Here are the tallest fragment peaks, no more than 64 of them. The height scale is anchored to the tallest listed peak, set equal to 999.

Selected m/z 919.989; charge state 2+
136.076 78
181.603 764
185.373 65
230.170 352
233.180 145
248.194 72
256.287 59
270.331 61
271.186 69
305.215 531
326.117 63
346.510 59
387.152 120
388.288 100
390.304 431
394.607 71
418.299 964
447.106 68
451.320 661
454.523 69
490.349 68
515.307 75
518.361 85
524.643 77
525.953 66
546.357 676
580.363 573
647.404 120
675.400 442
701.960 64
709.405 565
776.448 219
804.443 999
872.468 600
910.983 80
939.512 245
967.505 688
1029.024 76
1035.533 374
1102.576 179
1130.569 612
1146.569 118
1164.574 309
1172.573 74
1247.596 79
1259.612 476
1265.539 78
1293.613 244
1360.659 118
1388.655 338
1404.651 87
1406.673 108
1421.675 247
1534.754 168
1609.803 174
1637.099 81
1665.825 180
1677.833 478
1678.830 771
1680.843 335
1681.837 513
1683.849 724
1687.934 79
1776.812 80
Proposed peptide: [TMTpro]-LQEEYYEEK[TMTpro] - near certain
Mods: a TMTpro tag on the N-terminus and a TMTpro tag on K9; Elemental formula: C71[13C]14H129N13[15N]4O27; Calculated monoisotopic mass: 1837.9595 Da; Intensity explained: 64%; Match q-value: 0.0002; Organism: Mus musculus; Order not fixed by the main ion series: none
Explained peaks: 136.076 -> Y immonium; 305.215 -> whole tag; 387.152 -> QEE internal; 390.304 -> a1; 418.299 -> b1; 451.320 -> y1; 518.361 -> a2; 546.357 -> b2; 580.363 -> y2; 647.404 -> a3; 675.400 -> b3; 709.405 -> y3; 776.448 -> a4; 804.443 -> b4; 872.468 -> y4; 910.983 -> precursor-H2O 2+; 939.512 -> a5; 967.505 -> b5; 1035.533 -> y5; 1102.576 -> a6; 1130.569 -> b6; 1146.569 -> y6-H2O; 1164.574 -> y6; 1259.612 -> b7; 1293.613 -> y7; 1360.659 -> a8; 1388.655 -> b8; 1404.651 -> y8-NH3; 1421.675 -> y8

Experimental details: Origin (species): Mus musculus. The sample: multiplex: pooled TMTpro-16plex channels of mixed experimental conditions. The protease here was trypsin. MS instrument: Orbitrap Eclipse | fragmentation: HCD.